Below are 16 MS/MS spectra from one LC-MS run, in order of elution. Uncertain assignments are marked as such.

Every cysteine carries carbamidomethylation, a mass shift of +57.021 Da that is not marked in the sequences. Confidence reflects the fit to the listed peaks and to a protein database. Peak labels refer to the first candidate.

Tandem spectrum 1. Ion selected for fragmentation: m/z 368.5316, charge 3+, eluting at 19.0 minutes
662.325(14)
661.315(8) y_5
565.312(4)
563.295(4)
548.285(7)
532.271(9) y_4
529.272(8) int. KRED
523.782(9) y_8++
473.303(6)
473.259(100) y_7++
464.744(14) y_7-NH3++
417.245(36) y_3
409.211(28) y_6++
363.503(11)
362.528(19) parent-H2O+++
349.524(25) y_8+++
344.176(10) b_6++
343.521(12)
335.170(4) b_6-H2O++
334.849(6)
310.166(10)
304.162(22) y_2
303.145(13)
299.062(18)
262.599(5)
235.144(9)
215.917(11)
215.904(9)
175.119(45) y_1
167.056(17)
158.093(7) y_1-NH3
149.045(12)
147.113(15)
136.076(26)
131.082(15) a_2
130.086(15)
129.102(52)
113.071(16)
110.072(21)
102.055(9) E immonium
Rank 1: GTKREDIER, 90%
Modifications: none
Intensity explained: 54%
Residues the ladder does not order: none

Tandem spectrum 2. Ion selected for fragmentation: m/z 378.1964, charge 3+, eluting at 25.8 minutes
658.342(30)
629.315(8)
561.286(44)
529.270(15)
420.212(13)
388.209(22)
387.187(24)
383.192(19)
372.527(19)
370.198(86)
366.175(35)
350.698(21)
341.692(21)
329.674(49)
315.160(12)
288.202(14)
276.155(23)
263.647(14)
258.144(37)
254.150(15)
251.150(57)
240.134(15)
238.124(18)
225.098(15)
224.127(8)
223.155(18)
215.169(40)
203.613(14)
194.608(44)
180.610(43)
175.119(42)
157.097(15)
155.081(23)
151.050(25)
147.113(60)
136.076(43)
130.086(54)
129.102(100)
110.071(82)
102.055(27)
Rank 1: unassigned

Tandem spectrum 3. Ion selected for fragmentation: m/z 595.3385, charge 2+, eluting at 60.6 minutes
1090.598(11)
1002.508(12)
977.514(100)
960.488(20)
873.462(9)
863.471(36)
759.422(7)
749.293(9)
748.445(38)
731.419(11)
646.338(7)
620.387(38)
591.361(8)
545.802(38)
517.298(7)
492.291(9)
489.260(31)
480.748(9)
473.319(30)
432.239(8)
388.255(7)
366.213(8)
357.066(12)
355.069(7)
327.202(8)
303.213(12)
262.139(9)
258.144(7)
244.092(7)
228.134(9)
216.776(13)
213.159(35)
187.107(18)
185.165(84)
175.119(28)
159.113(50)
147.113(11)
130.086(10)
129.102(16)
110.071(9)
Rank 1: no reliable match

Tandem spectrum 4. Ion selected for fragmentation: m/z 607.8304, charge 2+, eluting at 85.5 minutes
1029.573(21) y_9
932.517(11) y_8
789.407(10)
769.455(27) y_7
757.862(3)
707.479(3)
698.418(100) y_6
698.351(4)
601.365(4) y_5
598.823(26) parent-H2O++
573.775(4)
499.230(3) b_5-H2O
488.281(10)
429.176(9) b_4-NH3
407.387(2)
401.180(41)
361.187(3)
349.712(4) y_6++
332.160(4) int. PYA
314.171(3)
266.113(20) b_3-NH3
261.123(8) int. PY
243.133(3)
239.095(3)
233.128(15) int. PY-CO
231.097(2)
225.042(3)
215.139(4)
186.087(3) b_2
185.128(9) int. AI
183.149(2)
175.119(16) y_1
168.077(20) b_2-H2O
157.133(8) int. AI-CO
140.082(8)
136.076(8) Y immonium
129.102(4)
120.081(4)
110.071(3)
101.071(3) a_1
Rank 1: QGPYAPVAIE(+14.02)R, 40%; or another sequence or form, 60%

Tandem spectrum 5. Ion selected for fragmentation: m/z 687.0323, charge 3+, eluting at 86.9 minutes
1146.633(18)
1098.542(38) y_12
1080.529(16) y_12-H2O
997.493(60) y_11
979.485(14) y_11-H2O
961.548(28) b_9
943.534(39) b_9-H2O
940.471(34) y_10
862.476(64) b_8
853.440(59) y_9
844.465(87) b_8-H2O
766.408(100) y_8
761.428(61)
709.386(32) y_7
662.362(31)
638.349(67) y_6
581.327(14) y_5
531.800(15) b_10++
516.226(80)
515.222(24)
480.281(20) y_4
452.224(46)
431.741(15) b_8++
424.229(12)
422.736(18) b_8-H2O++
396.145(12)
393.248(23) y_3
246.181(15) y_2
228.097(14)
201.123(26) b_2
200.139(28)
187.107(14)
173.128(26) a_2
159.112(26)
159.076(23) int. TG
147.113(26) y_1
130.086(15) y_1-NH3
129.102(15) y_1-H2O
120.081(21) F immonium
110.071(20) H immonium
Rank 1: SIQH(+15.99)PVIAVTGSSGAGTSFVK, 25%; or SIQHP(+15.99)VIAVTGSSGAGTSFVK, 20%; or another sequence or form, 55%
The peaks do not settle the modification site.

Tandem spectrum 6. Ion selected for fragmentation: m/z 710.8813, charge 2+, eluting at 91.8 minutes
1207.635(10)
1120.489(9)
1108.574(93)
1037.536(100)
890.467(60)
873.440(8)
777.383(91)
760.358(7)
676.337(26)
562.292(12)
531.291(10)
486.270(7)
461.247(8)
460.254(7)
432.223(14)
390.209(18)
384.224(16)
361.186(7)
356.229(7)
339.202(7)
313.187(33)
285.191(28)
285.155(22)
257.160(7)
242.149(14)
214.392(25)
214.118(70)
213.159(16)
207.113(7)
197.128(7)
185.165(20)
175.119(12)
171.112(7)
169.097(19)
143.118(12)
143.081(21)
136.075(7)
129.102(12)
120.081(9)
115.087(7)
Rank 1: no reliable match

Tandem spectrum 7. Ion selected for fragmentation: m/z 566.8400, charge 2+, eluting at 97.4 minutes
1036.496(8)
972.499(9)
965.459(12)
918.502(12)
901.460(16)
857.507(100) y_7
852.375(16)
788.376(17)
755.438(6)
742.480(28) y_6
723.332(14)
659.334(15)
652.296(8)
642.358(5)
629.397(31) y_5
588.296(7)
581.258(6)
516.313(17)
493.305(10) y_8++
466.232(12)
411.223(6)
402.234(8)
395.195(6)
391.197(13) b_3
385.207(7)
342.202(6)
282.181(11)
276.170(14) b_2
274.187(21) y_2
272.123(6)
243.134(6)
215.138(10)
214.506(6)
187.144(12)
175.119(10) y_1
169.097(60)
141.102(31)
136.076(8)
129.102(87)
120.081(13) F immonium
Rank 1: FKDIVIE(+14.02)VR, 50%; or another sequence or form, 50%

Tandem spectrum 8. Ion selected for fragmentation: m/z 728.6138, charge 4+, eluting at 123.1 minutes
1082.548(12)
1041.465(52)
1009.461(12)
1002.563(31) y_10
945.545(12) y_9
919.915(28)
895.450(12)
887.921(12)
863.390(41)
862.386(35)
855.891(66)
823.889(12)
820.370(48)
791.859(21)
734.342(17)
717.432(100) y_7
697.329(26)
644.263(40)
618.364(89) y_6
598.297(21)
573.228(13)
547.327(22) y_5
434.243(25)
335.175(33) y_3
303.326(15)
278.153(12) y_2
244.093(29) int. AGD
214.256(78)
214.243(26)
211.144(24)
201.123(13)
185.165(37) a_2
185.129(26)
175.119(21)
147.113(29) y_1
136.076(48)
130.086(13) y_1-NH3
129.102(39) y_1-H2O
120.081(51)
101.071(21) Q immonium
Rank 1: IVEMHANQRN(+0.98)ELDSAQAGDIVAVLGMK isolated at M+1, 40%; or IVEMHAN(+0.98)QRNELDSAQAGDIVAVLGMK isolated at M+1, 25%; or IVEMHANQRNELDSAQ(+0.98)AGDIVAVLGMK isolated at M+1, 10%; or IVEMHANQ(+0.98)RNELDSAQAGDIVAVLGMK isolated at M+1, 5%; or another sequence or form, 20%

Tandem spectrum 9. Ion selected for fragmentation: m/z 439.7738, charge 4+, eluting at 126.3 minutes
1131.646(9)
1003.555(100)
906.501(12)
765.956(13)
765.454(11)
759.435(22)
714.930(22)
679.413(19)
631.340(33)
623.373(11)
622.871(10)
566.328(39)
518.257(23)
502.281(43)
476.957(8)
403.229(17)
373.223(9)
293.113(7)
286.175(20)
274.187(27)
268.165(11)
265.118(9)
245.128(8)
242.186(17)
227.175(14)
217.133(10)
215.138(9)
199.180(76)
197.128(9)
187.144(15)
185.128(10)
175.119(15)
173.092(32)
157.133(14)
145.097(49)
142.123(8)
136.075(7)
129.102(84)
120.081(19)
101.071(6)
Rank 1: no peptide assigned

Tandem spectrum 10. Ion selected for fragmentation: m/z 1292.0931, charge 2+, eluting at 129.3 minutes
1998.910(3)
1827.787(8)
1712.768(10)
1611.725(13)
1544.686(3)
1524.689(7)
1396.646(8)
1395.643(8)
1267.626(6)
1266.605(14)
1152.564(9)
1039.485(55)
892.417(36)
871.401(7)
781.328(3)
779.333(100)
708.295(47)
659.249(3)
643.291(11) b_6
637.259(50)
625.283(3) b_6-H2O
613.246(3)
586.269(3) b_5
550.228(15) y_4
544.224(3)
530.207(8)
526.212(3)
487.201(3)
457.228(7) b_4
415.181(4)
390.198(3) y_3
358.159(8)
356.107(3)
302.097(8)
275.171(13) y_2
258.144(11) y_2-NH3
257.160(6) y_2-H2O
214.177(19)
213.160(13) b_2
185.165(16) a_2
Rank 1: VLEDEGLETSEEN(+0.98)IFIAAACDQK isolated at M+1, 90%
Modifications: deamidation on N13
Intensity explained: 18%
Residues the ladder does not order: V1-L2, E3-D4, L7-A19, Q22-K23

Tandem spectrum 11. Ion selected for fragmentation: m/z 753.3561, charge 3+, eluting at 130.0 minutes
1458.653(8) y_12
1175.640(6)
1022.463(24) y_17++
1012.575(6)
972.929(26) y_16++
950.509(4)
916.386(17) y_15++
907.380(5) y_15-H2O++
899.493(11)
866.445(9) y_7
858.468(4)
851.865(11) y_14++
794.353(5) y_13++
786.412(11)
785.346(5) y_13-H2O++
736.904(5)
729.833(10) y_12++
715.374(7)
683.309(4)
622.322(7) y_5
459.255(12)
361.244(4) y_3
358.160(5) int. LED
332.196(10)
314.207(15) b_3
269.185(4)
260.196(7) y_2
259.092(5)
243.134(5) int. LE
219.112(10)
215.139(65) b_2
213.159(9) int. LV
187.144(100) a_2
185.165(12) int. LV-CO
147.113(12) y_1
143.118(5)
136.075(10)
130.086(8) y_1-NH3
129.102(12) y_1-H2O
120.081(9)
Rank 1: TLVLEDEPETNELMCTTLK + a sodium ion in place of a proton (+21.982 Da) (site open), 90%

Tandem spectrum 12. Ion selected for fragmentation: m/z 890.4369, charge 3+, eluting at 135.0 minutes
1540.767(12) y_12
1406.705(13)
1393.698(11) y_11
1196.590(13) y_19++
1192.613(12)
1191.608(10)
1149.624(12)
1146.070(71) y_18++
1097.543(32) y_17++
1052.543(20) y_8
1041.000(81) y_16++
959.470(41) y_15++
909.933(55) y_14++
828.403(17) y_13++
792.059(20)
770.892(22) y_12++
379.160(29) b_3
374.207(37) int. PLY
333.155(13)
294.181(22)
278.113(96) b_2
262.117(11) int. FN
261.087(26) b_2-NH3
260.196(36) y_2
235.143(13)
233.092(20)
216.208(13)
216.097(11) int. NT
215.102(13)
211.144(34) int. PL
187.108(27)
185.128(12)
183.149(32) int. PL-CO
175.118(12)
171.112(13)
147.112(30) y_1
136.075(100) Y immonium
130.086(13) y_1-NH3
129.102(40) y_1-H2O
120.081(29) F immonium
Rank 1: YNTPLYVYDFNNITNRYD(+14.02)ELK, 45%; or YNTPLYVYDFNNITNR(+14.02)YDELK, 20%; or YNTPLYVYDFNNITNRYDE(+14.02)LK, 20%
The peaks do not settle the modification site.

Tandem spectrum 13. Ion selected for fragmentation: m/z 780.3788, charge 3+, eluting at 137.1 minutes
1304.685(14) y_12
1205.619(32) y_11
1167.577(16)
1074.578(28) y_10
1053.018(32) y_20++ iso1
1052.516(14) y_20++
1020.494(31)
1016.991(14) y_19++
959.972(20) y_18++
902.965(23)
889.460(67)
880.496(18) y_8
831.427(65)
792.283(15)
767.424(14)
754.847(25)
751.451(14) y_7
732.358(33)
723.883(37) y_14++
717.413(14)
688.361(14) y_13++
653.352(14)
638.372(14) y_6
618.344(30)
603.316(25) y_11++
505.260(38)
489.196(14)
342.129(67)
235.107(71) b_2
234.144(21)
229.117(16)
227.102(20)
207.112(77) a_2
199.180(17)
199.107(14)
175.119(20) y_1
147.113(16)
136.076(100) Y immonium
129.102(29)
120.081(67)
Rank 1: YAANDDELAAVMGHEIAHALAR isolated at M+1, 99%
Modifications: none
Intensity explained: 45%
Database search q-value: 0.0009
Residues the ladder does not order: Y1-A2, D5-L8, G13-H14, A17-A21

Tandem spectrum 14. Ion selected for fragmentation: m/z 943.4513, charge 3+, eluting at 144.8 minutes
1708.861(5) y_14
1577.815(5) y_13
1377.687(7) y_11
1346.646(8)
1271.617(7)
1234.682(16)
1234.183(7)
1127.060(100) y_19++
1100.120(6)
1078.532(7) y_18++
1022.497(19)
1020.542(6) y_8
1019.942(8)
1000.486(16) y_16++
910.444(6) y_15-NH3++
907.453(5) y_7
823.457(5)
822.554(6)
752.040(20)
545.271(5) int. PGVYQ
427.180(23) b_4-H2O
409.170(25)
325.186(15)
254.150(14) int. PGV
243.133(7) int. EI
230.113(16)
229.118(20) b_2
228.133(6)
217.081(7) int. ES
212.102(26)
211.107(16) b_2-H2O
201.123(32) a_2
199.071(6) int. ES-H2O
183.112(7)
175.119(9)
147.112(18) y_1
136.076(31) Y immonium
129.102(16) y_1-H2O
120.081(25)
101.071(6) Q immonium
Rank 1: EVESMPGVYQMSIDEILKECD(+14.02)TLK, 25%; or EVESMPGVYQMSIDEILKE(+14.02)CDTLK, 10%; or EVESMPGVYQMSIDEILK(+14.02)ECDTLK, 5%; or another sequence or form, 60%
The peaks do not settle the modification site.

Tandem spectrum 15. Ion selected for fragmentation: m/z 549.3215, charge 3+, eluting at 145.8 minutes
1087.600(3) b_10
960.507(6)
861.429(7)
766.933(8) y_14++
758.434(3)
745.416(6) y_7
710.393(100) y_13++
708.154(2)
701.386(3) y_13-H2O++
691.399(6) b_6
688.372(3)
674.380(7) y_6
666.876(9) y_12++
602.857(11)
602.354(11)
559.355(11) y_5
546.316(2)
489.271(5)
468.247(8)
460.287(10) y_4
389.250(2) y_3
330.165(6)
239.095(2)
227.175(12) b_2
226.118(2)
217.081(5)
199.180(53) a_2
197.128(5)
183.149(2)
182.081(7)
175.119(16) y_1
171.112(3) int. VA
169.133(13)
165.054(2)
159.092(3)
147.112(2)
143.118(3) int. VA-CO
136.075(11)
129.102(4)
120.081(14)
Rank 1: LISEIIPLADVAITR plus a sodium ion in place of a proton (+21.982 Da), site not determined, 90%

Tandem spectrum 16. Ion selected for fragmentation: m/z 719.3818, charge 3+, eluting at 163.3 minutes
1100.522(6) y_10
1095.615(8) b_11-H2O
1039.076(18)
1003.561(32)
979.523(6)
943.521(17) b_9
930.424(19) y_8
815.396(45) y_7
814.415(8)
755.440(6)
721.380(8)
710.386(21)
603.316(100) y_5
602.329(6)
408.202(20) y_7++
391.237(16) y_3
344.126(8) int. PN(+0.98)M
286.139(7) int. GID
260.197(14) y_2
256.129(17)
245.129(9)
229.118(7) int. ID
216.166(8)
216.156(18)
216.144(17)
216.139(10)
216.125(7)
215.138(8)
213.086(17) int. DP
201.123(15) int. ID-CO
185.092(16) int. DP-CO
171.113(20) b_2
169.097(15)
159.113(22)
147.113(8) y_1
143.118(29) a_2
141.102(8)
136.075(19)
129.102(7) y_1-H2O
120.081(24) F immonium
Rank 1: IGLVNFLEGIGIDPDPN(+0.98)MIK, 90%
Modifications: deamidation on N17
Intensity explained: 61%
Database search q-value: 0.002
Residues the ladder does not order: I1-G2, L3-G9, G11-I12, P14-D15, P16-N17

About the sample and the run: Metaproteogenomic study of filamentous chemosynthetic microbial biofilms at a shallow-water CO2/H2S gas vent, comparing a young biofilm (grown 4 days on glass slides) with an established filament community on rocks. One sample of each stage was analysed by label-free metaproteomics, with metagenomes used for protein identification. Conditions of this sample: organism: microbial mat metagenome (Epsilon- and Gammaproteobacteria); material: filamentous microbial biofilm; setting: shallow-water marine gas vent, about 3 m depth; extract: total protein, Laemmli buffer and urea, in-gel trypsin digest; method: label-free nanoLC-MS/MS, C18, Q Exactive HF, data-dependent acquisition. enzyme=trypsin.